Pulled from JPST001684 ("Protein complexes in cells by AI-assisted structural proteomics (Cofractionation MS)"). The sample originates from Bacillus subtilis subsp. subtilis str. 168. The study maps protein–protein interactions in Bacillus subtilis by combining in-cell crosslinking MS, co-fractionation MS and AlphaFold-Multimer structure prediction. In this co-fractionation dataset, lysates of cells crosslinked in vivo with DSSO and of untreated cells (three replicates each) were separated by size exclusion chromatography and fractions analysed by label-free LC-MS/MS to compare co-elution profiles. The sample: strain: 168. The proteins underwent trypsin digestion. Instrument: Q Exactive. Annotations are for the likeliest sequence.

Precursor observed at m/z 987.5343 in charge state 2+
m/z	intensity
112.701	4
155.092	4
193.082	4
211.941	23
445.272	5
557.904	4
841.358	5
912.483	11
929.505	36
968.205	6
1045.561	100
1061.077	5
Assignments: 929.505 is y8; 1045.561 is b10; 912.483 is y8-17
Candidates:
1. LLKAAANEFSVRGFHDAK (prob. 0.60)
Observed mass: 1973.054 Da